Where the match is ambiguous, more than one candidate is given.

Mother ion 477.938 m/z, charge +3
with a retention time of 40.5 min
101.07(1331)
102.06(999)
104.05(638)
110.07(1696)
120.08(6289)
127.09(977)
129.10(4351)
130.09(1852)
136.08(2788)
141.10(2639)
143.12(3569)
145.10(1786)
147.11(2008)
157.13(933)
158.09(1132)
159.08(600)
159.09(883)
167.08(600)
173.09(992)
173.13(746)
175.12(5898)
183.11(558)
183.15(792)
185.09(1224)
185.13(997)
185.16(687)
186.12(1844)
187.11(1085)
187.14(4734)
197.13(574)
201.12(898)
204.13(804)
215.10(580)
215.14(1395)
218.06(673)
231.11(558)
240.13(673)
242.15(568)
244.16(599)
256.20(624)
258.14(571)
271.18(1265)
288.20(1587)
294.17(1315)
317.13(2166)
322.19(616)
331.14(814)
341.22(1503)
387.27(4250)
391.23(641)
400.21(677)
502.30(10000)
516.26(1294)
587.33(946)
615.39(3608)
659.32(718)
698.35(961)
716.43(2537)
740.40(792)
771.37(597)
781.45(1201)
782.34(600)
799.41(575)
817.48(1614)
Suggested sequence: [+57.0215]-KLC[+57.0215]GVTTLDVIR [0.80]; or other [0.20]
Precursor neutral mass: 1430.792 Da
Fragment assignments: 175.12: y1; 288.20: y2; 387.27: y3; 502.30: y4; 615.39: y5; 716.43: y6; 817.48: y7; 186.12: b1; 516.26: b4; 158.09: y1-NH3; 271.18: y2-NH3; 141.10: b2-H2O++; 698.35: b6-H2O; 799.41: b7-H2O; 400.21: b7-H2O++; 240.13: GVT-H2O internal; 258.14: GVT internal; 317.13: C[+57.0215]GV internal; 331.14: LC[+57.0215]G internal

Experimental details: Material from Phaeodactylum tricornutum was analysed. The study follows the in vivo localisation of fluorescently tagged iron starvation induced proteins in the diatom Phaeodactylum tricornutum under different iron sources and iron status. A global proteomic analysis compared iron-deficient cells with iron-deficient cells exposed to the siderophore-analogue gallium-desferrichrome (Ga(III)-DFCH) to identify cellular responses to siderophores. Conditions of this sample: material: cells. The enzyme used for digestion was trypsin. Acquisition instrument: Q Exactive Plus.